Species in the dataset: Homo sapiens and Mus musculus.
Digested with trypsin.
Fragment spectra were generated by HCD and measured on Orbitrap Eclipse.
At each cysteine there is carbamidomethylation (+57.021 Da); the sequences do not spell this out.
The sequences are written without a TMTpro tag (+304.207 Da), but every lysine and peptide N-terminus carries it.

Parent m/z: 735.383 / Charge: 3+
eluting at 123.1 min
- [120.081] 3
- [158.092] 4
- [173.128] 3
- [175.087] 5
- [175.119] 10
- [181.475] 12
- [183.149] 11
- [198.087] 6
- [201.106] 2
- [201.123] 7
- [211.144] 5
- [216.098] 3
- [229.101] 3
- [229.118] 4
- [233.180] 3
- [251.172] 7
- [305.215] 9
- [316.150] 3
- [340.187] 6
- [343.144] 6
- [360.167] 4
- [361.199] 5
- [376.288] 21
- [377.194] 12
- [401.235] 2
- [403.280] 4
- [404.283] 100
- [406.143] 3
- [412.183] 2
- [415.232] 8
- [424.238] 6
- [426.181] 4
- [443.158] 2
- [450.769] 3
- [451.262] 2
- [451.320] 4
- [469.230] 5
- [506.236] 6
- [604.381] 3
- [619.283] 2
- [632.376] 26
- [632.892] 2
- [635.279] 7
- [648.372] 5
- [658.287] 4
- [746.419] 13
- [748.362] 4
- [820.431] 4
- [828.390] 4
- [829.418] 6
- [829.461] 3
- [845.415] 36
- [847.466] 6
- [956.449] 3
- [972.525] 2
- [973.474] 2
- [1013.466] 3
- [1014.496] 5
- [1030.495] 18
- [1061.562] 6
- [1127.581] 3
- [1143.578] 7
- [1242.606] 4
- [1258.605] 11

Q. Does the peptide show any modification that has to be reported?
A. Yes, the peptide is modified: oxidation on W15.

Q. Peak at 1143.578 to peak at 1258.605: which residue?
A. Difference 115.027, in line with aspartate (D) (residue mass 115.027).

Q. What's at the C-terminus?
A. It is arginine (R).

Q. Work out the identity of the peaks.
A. 175.119 -> y1 +R, 377.194 -> y2 +W(+15.99), 506.236 -> y3 +E, 635.279 -> y4 +E, 748.362 -> y5 +I, 845.415 -> y6 +P, 973.474 -> y7 +Q, 1030.495 -> y8 +G, 1143.578 -> y9 +L, 1258.605 -> y10 +D, 404.283 -> b1 +V, 632.376 -> b3 +PM, 746.419 -> b4 +N, 847.466 -> b5 +T, 1061.562 -> b7 +VD, 158.092 -> y1-NH3, 360.167 -> y2-NH3, 828.390 -> y6-NH3, 956.449 -> y7-NH3, 1013.466 -> y8-NH3, 829.461 -> b5-H2O, 376.288 -> a1, 604.381 -> a3, 173.128 -> TV-CO internal, 183.149 -> PI-CO internal, 198.087 -> NT-H2O internal, 201.106 -> PM-CO internal, 201.123 -> TV internal, 211.144 -> PI internal, 216.098 -> NT internal, 229.101 -> PM internal, 229.118 -> DL internal, 316.150 -> TVD internal, 340.187 -> PIE internal, 343.144 -> PMN internal, 469.230 -> PIEE internal, 658.287 -> PMNTVD internal, 305.215 -> whole tag

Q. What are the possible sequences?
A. VPMNTVDLGQPIEEW(+15.99)R [confident]

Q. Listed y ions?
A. y1, y2, y3, y4, y5, y6, y7, y8, y9 and y10.

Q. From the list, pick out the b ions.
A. b1, b3, b4, b5 and b7.

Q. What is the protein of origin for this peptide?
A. Synaptotagmin-2 (SYT2, Q8N9I0, Homo sapiens), residues 243 to 258 (shared; other genes: 2).

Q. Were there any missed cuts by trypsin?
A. The peptide contains none.